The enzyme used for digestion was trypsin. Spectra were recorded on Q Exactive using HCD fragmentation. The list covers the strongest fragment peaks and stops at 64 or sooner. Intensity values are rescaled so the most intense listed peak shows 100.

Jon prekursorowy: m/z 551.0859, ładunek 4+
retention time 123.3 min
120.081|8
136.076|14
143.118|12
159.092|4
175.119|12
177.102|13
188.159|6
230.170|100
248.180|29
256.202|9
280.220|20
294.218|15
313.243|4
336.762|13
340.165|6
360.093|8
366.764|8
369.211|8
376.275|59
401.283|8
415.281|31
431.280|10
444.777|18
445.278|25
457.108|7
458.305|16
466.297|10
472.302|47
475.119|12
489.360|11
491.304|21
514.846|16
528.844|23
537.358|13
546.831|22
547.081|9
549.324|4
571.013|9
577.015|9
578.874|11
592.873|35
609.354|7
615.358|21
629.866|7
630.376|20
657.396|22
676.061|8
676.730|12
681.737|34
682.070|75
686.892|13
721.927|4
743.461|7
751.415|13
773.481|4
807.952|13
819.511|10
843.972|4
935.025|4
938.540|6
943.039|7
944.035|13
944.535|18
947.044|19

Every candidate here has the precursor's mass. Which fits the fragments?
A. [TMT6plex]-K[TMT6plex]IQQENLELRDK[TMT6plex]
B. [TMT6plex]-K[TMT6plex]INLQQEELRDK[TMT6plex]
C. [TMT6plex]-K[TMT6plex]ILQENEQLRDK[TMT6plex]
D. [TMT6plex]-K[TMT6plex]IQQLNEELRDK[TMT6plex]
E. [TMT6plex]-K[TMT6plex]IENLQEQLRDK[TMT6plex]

E, that is, [TMT6plex]-K[TMT6plex]IENLQEQLRDK[TMT6plex]. Tally of matched b and y ions: 7 for A, 7 for B, 10 for C, 7 for D and 15 for E.

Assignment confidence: near certain, 99%
Labelled peaks: tag ion = 230.170; b1²⁺ = 294.218; y1 = 376.275; b3²⁺ = 415.281; y5²⁺ = 444.777; b4²⁺ = 472.302; y2 = 491.304; b5²⁺ = 528.844; precursor-NH3⁴⁺ = 546.831; precursor-NH3⁴⁺ iso1 = 547.081; b10³⁺ = 571.013; b6²⁺ = 592.873; b11³⁺ = 609.354; y8²⁺ = 629.866; y3-NH3 = 630.376; b7²⁺ = 657.396; y9²⁺ = 686.892; y4-NH3 = 743.461; y10²⁺ = 751.415; y11²⁺ = 807.952